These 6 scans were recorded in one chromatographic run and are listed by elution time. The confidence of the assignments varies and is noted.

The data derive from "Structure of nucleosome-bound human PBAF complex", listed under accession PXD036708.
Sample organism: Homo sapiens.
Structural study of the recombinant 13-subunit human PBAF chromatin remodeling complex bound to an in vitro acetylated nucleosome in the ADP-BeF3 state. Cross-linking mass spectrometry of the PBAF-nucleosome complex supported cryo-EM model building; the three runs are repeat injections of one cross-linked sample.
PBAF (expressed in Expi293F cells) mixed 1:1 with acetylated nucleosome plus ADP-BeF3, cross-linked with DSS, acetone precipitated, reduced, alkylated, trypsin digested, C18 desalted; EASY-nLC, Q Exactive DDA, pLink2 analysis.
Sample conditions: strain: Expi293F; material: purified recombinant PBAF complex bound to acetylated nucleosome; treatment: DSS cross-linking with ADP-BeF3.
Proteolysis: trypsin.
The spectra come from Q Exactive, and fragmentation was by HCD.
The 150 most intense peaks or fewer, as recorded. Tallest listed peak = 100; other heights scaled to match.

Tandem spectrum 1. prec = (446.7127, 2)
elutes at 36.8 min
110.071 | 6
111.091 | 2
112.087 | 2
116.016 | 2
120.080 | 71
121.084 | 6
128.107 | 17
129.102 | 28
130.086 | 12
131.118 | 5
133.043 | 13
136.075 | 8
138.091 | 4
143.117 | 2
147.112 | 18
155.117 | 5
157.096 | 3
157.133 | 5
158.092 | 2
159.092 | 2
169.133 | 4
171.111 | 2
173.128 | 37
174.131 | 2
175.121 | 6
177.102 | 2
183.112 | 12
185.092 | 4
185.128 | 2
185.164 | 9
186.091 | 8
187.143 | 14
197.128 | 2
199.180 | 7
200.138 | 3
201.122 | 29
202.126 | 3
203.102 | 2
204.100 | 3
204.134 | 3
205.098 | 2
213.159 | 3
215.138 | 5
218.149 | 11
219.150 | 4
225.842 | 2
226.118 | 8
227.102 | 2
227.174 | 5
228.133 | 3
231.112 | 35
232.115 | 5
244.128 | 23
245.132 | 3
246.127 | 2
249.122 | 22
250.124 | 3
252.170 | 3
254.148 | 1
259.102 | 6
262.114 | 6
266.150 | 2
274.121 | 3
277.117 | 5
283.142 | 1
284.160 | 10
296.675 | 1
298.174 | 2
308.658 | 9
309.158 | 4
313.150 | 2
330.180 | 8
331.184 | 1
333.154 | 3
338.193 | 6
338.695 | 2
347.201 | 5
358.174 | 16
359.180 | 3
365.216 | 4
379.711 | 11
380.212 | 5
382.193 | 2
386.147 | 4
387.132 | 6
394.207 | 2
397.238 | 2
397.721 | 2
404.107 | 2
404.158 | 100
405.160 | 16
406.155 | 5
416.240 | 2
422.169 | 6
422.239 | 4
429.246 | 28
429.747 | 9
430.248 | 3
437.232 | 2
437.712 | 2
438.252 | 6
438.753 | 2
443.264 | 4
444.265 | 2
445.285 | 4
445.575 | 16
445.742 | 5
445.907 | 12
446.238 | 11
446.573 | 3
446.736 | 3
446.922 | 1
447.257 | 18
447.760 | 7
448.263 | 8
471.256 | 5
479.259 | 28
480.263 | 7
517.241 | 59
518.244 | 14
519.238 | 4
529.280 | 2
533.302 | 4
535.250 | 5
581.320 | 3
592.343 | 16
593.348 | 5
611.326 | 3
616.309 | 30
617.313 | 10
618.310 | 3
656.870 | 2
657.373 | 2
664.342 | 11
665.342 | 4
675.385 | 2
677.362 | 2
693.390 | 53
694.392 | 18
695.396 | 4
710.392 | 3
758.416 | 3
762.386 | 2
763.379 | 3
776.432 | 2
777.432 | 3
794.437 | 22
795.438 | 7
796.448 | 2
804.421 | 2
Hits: not identified

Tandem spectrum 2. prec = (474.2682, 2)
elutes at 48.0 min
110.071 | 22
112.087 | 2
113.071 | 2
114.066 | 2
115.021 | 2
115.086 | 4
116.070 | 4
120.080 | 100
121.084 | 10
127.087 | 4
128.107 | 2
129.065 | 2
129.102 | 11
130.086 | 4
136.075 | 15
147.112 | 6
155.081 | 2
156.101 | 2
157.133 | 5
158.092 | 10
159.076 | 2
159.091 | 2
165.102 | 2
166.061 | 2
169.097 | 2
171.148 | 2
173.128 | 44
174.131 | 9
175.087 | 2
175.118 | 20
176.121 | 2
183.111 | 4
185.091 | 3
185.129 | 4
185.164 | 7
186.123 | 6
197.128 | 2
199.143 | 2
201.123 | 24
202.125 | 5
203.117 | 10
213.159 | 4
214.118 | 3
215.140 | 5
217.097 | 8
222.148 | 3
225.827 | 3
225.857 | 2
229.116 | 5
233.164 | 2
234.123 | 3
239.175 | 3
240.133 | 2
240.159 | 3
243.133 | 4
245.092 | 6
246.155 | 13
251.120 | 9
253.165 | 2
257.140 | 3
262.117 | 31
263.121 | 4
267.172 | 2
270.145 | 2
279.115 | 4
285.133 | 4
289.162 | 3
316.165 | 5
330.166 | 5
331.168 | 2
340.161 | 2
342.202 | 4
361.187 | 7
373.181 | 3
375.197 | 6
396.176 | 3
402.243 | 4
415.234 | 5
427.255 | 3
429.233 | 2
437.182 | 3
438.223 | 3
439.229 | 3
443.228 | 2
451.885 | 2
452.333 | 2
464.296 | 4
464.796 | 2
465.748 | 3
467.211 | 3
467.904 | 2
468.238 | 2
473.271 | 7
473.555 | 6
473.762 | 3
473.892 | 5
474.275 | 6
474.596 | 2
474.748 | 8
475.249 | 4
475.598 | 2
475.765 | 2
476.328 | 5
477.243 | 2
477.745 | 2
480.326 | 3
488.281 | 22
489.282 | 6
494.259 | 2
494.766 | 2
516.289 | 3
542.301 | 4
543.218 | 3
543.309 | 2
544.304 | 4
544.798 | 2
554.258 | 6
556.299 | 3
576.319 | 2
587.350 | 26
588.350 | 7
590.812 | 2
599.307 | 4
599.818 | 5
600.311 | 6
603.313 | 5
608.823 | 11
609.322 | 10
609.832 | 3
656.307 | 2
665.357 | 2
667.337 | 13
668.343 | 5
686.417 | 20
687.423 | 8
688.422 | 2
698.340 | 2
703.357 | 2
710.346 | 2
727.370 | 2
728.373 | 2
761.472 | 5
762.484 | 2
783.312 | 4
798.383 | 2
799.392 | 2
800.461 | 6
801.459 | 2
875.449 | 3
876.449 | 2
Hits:
#1 FNVVLEAR (confidence 0.99)
Ion assignments:
112.087  Imm-R-NH3
120.080  Imm-F
121.084  Imm-F isotope
158.092  y(1)-NH3
175.118  y(1)
176.121  y(1) isotope
234.123  a(2)
245.092  b(2)-NH3
246.155  y(2)
262.117  b(2)
263.121  b(2) isotope
342.202  internal VLE
361.187  b(3)
375.197  y(3)
443.228  b(4)-NH3
488.281  y(4)
489.282  y(4) isotope
587.350  y(5)
588.350  y(5) isotope
686.417  y(6)
687.423  y(6) isotope
688.422  y(6) 2nd isotope
800.461  y(7)
801.459  y(7) isotope

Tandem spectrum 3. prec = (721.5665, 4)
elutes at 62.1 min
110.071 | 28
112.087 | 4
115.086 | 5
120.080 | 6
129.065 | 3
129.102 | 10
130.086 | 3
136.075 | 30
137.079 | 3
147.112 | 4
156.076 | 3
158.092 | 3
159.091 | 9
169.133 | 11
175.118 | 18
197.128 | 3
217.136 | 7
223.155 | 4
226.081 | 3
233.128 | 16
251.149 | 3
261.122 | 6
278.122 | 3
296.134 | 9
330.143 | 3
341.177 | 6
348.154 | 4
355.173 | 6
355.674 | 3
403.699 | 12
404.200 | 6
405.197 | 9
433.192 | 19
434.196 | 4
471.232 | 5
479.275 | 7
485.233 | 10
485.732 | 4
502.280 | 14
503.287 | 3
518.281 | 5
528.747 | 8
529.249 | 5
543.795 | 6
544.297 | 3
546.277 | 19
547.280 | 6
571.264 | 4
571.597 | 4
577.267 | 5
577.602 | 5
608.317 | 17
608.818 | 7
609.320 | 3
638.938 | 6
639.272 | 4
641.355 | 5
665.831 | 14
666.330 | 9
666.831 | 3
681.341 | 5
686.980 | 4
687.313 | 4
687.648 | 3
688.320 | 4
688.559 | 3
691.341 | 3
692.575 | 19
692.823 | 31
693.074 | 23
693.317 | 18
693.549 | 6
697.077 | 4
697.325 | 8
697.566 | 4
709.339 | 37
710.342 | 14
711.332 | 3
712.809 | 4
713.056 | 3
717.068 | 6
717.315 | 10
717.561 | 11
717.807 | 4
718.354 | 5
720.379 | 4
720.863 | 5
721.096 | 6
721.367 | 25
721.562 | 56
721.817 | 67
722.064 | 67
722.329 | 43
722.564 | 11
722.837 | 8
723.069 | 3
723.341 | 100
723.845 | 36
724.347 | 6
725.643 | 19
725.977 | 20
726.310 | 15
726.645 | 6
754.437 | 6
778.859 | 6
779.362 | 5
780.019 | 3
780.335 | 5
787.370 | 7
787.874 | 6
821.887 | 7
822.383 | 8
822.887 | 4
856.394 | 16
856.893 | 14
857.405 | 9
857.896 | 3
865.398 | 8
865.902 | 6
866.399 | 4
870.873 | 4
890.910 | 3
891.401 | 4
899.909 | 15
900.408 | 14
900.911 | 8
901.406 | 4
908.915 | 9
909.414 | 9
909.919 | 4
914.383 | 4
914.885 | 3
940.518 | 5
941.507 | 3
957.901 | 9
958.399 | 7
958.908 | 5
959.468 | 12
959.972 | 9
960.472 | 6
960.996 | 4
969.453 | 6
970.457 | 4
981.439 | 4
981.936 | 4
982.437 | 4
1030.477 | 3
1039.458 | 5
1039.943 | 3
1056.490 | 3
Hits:
#1 ASHHIYPYSSS(ph)QDDEEWLRPVMR (confidence 0.95)
Ion assignments:
110.071  Imm-H
112.087  Imm-R-NH3
136.075  Imm-Y
137.079  Imm-Y isotope
158.092  y(1)-NH3
159.091  Imm-W
169.133  internal PV-CO
175.118  y(1)
197.128  internal PV
223.155  internal HI-CO
233.128  internal YP-CO
251.149  internal HI
261.122  internal YP
278.122  b(3)-H2O
296.134  b(3)
330.143  internal PYS-H2O
348.154  internal PYS
355.173  b(6)^2+
355.674  b(6)^2+ isotope
403.699  b(7)^2+
404.200  b(7)^2+ isotope
405.197  a(4)
433.192  b(4)
434.196  b(4) isotope
479.275  y(7)^2+
485.233  b(8)^2+
485.732  b(8)^2+ isotope
502.280  y(4)
503.287  y(4) isotope
518.281  a(5)
528.747  b(9)^2+
529.249  b(9)^2+ isotope
543.795  y(8)^2+
544.297  y(8)^2+ isotope
546.277  b(5)
547.280  b(5) isotope
608.317  y(9)^2+
608.818  y(9)^2+ isotope
609.320  y(9)^2+ 2nd isotope
638.938  y(15)^3+
639.272  y(15)^3+ isotope
641.355  y(5)-NH3
665.831  y(10)^2+
666.330  y(10)^2+ isotope
666.831  y(10)^2+ 2nd isotope
681.341  a(6)
697.077  precursor-H3PO4^4+
697.325  precursor-H3PO4^4+ isotope
709.339  b(6)
710.342  b(6) isotope
717.068  precursor-H2O^4+
717.315  precursor-NH3^4+
717.561  precursor-NH3^4+ isotope
717.807  precursor-NH3^4+ 2nd isotope
721.562  precursor^4+
721.817  precursor^4+ isotope
722.064  precursor^4+ 2nd isotope
723.341  y(11)^2+
723.845  y(11)^2+ isotope
724.347  y(11)^2+ 2nd isotope
725.643  y(17)^3+
725.977  y(17)^3+ isotope
726.310  y(17)^3+ 2nd isotope
726.645  y(17)^3+ 3rd isotope
754.437  y(6)-NH3
778.859  y(12)-NH3^2+
779.362  y(12)-NH3^2+ isotope
787.370  y(12)^2+
787.874  y(12)^2+ isotope
821.887  y(13)-H3PO4^2+
822.383  y(13)-H3PO4^2+ isotope
822.887  y(13)-H3PO4^2+ 2nd isotope
865.398  y(14)-H3PO4^2+
865.902  y(14)-H3PO4^2+ isotope
866.399  y(14)-H3PO4^2+ 2nd isotope
870.873  y(13)^2+
908.915  y(15)-H3PO4^2+
909.414  y(15)-H3PO4^2+ isotope
909.919  y(15)-H3PO4^2+ 2nd isotope
914.383  y(14)^2+
914.885  y(14)^2+ isotope
940.518  y(7)-NH3
957.901  y(15)^2+
958.399  y(15)^2+ isotope
958.908  y(15)^2+ 2nd isotope
969.453  b(8)
970.457  b(8) isotope
1056.490  b(9)

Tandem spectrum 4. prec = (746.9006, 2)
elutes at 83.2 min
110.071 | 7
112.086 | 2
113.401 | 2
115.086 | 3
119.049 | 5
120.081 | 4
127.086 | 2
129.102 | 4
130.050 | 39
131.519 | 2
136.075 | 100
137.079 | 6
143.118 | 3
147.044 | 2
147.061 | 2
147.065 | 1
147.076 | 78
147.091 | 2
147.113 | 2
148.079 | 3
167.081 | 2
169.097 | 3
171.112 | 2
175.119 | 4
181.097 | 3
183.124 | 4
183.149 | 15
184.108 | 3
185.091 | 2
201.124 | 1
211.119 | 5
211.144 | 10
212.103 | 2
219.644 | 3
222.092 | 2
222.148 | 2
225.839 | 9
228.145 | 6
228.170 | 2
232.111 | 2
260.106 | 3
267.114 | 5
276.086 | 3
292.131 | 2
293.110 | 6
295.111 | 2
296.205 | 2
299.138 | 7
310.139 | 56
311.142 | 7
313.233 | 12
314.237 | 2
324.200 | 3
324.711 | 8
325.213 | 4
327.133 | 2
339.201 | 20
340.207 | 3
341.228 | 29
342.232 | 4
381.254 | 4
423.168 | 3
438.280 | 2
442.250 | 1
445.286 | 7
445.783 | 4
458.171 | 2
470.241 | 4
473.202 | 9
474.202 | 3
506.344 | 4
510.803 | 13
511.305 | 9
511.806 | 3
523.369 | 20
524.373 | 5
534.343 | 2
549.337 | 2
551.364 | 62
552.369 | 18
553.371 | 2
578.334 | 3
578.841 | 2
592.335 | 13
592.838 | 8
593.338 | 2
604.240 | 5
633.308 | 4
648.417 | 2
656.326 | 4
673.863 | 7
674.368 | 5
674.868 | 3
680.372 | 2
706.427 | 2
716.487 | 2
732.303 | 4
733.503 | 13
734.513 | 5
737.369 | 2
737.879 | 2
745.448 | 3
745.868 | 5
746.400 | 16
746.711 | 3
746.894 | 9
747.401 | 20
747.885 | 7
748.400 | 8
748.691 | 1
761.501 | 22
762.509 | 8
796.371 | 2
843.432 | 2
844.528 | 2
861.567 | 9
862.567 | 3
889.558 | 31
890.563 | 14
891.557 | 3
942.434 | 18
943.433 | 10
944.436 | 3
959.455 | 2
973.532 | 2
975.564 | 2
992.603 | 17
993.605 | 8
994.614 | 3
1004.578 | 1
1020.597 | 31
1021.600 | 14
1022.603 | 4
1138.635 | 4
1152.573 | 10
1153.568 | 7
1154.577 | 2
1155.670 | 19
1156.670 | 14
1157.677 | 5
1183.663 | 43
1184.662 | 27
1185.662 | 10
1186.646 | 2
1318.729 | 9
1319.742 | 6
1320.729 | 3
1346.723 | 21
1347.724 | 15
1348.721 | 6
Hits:
#1 RAIPLPIQMYYQ (confidence 0.99)
Ion assignments:
112.086  Imm-R-NH3
130.050  y(1)-NH3
136.075  Imm-Y
137.079  Imm-Y isotope
147.076  y(1)
148.079  y(1) isotope
183.149  internal IP-CO
211.119  b(2)-NH3
211.144  internal IP
228.145  b(2)
232.111  internal QM-CO
260.106  internal QM
267.114  internal MY-CO
293.110  y(2)-NH3
295.111  internal MY
299.138  internal YY-CO
310.139  y(2)
311.142  y(2) isotope
313.233  a(3)
314.237  a(3) isotope
324.200  b(3)-NH3
324.711  b(6)^2+
325.213  b(6)^2+ isotope
327.133  internal YY
339.201  internal PIQ
340.207  internal PIQ isotope
341.228  b(3)
342.232  b(3) isotope
381.254  b(7)^2+
423.168  internal QMY
438.280  b(4)
445.286  b(8)^2+
445.783  b(8)^2+ isotope
458.171  internal MYY
470.241  internal PIQM
473.202  y(3)
474.202  y(3) isotope
510.803  b(9)^2+
511.305  b(9)^2+ isotope
511.806  b(9)^2+ 2nd isotope
523.369  a(5)
524.373  a(5) isotope
534.343  b(5)-NH3
549.337  internal PLPIQ
551.364  b(5)
552.369  b(5) isotope
553.371  b(5) 2nd isotope
592.335  b(10)^2+
592.838  b(10)^2+ isotope
593.338  b(10)^2+ 2nd isotope
604.240  y(4)
633.308  internal PIQMY
648.417  b(6)
673.863  b(11)^2+
674.368  b(11)^2+ isotope
674.868  b(11)^2+ 2nd isotope
732.303  y(5)
733.503  a(7)
734.513  a(7) isotope
761.501  b(7)
762.509  b(7) isotope
796.371  internal PIQMYY
861.567  a(8)
862.567  a(8) isotope
889.558  b(8)
890.563  b(8) isotope
942.434  y(7)
943.433  y(7) isotope
944.436  y(7) 2nd isotope
992.603  a(9)
993.605  a(9) isotope
994.614  a(9) 2nd isotope
1020.597  b(9)
1021.600  b(9) isotope
1022.603  b(9) 2nd isotope
1152.573  y(9)
1153.568  y(9) isotope
1154.577  y(9) 2nd isotope
1155.670  a(10)
1156.670  a(10) isotope
1157.677  a(10) 2nd isotope
1183.663  b(10)
1184.662  b(10) isotope
1185.662  b(10) 2nd isotope
1318.729  a(11)
1319.742  a(11) isotope
1346.723  b(11)
1347.724  b(11) isotope
1348.721  b(11) 2nd isotope

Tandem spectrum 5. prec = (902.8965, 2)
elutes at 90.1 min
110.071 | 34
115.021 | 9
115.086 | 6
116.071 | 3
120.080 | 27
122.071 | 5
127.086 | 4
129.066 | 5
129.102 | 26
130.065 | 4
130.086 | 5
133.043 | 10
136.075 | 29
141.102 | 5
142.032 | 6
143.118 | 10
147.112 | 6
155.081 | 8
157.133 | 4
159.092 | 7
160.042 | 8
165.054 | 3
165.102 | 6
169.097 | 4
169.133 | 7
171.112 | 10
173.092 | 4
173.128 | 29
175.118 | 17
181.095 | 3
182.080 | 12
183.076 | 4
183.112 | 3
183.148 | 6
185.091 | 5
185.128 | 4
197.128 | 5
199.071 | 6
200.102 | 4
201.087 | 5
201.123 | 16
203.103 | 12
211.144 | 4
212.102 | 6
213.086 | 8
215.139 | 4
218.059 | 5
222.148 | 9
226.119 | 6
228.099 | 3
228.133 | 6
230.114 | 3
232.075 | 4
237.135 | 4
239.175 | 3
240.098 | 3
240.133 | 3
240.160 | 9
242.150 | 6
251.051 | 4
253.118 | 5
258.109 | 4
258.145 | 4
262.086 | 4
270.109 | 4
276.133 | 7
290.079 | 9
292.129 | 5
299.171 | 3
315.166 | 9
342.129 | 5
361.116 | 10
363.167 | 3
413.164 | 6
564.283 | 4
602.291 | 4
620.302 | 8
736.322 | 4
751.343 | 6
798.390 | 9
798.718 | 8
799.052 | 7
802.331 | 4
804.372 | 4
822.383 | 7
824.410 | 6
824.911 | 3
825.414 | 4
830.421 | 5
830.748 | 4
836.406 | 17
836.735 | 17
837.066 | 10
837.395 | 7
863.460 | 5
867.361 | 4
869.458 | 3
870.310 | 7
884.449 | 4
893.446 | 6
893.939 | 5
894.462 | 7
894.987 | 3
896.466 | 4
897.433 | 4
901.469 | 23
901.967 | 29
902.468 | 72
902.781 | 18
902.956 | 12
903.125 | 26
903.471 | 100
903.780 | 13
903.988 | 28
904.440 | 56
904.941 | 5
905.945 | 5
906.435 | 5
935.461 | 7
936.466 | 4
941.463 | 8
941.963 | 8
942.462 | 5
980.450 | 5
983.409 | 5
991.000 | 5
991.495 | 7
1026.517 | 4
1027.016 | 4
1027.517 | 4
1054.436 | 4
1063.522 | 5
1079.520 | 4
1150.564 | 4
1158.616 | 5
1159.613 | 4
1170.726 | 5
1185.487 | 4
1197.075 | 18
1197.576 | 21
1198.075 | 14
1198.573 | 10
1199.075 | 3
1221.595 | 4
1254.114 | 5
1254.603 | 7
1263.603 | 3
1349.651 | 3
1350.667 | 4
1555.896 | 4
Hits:
#1 FQSSAVMALQEAC(cam)EAY (confidence 0.85)
#2 none of these (confidence 0.15)
Ion assignments:
120.080  Imm-F
133.043  Imm-C(cam)
136.075  Imm-Y
182.080  y(1)
253.118  y(2)
276.133  b(2)
363.167  b(3)
602.291  b(6)-H2O
620.302  b(6)
751.343  b(7)
804.372  b(8)-H2O
822.383  b(8)
935.461  b(9)
936.466  b(9) isotope
983.409  y(8)
1054.436  y(9)
1063.522  b(10)
1185.487  y(10)
1263.603  b(12)

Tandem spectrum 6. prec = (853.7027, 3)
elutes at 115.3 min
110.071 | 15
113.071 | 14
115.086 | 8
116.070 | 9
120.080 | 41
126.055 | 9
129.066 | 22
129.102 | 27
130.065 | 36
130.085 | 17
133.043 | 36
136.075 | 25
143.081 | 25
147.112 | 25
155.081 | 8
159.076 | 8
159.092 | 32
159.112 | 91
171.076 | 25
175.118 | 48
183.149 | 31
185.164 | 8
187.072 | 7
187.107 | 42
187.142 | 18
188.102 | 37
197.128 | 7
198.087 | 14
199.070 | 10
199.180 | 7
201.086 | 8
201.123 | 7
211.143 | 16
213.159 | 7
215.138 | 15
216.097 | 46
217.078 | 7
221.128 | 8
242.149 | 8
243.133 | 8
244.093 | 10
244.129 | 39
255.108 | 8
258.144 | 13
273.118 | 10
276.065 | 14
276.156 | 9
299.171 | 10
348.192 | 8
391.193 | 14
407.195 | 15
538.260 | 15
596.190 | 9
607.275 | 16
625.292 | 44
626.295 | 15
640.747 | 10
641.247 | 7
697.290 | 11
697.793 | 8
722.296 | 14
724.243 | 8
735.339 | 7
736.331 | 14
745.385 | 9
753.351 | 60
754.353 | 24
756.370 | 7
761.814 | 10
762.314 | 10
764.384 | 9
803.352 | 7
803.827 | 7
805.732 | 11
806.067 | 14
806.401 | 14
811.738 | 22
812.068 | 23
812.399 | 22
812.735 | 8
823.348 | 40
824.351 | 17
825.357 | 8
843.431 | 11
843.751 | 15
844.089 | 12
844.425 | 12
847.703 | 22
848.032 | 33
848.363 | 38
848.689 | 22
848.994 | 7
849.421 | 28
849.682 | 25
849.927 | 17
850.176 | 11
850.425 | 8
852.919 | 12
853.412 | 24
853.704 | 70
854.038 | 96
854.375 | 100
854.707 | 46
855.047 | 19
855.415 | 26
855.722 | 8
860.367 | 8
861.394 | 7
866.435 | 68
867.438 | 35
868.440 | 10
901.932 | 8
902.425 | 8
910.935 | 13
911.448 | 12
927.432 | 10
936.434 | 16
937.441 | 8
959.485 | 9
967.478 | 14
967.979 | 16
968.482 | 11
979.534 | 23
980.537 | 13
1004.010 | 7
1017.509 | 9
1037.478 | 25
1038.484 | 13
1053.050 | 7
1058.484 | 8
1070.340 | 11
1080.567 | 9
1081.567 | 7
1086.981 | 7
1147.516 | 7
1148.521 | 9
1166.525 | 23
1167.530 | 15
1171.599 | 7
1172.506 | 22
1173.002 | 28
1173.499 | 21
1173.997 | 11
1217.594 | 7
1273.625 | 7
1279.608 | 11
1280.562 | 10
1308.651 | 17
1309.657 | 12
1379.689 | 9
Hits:
#1 NTGDADQWC(cam)PLLETLTDAEMEK and a sodium ion in place of a proton (+21.982 Da), position not fixed by the fragments (confidence 0.90)
Ion assignments:
129.102  y(1)-H2O
130.085  y(1)-NH3
133.043  Imm-C(cam)
147.112  y(1)
159.092  Imm-W
188.102  a(2)
198.087  b(2)-H2O
199.070  b(2)-NH3
216.097  b(2)
244.093  internal GDA
255.108  b(3)-H2O
258.144  y(2)-H2O
273.118  b(3)
276.156  y(2)
407.195  y(3)
596.190  b(6)
607.275  y(5)
722.296  y(6)
724.243  b(7)
823.348  y(7)
824.351  y(7) isotope
825.357  y(7) 2nd isotope
847.703  precursor-H2O^3+
848.032  precursor-H2O^3+ isotope
848.363  precursor-H2O^3+ 2nd isotope
853.704  precursor^3+
854.038  precursor^3+ isotope
854.375  precursor^3+ 2nd isotope
854.707  precursor^3+ 3rd isotope
936.434  y(8)
937.441  y(8) isotope
1037.478  y(9)
1038.484  y(9) isotope
1148.521  y(10)-H2O
1166.525  y(10)
1167.530  y(10) isotope
1172.506  y(20)^2+
1173.002  y(20)^2+ isotope
1173.499  y(20)^2+ 2nd isotope
1173.997  y(20)^2+ 3rd isotope
1279.608  y(11)